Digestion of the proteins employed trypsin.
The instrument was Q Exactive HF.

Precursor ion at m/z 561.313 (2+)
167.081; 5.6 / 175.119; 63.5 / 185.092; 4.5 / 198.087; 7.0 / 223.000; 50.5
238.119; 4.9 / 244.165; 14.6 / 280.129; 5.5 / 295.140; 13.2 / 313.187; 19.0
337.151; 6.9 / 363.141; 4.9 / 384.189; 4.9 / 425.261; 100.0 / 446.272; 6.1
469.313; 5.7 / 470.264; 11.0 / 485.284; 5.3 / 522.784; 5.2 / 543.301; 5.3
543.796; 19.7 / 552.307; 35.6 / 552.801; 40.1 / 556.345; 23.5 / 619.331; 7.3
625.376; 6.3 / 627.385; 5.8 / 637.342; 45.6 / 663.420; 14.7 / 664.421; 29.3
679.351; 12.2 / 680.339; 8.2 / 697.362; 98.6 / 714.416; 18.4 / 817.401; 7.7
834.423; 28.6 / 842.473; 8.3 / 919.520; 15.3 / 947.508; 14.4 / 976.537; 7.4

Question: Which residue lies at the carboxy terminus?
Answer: The residue is arginine (R).

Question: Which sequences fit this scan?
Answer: QSLRPDHIR, 0.98

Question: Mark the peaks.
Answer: 175.119 = y1, 425.261 = y3, 637.342 = y5, 485.284 = b4, 697.362 = b6, 834.423 = b7, 947.508 = b8, 619.331 = y5-H2O, 976.537 = y8-NH3, 198.087 = b2-H2O, 679.351 = b6-H2O, 680.339 = b6-NH3, 817.401 = b7-NH3, 552.307 = prec-H2O²⁺, 552.801 = prec-NH3²⁺

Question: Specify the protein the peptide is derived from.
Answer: RNA helicase (KK1_013809, A0A151SUG8), residues 176 to 184.

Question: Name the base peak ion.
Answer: m/z 425.261 is identified as y3, representing the last 3 residues (HIR), charge 1+.

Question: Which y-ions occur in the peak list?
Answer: y1, y3 and y5.